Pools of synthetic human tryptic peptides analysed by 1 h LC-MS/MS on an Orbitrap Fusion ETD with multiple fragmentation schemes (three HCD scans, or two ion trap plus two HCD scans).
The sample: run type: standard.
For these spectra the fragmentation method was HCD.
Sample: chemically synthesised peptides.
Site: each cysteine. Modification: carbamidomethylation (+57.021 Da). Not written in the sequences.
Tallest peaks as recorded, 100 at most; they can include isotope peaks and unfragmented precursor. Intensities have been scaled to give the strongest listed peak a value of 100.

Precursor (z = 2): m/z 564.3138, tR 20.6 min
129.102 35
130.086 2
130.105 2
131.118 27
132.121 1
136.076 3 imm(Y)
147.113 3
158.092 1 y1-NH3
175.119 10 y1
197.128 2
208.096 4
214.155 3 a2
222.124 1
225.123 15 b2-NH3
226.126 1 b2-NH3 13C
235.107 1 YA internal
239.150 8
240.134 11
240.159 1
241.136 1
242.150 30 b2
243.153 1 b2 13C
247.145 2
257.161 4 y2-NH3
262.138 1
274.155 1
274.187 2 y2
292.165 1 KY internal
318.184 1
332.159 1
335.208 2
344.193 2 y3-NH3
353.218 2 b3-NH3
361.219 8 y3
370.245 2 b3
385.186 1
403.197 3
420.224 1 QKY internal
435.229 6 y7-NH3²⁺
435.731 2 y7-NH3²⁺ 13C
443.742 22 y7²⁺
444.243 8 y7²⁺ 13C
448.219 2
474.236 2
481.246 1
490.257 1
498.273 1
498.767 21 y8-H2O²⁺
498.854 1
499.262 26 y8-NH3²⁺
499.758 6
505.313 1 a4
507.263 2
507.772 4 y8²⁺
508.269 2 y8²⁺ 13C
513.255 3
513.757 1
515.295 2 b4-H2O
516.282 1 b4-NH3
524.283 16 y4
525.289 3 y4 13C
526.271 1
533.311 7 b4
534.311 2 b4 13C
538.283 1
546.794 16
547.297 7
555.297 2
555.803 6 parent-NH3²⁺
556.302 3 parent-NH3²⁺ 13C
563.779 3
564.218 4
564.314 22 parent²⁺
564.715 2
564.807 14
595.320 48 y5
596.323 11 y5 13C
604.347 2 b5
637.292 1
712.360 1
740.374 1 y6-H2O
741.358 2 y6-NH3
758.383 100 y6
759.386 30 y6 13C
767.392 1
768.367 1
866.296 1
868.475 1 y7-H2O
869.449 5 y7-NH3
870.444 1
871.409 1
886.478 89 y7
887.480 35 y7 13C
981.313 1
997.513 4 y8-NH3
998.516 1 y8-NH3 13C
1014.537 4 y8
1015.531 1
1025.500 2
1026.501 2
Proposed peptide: LQKYAYSVR (prob. 99%)
Elemental formula: C52H82N14O14 | Share of listed intensity explained: 75% | Bonds covered: 8 of 8 | Observed mass: 1126.613 Da | Residues whose order the peaks leave open: none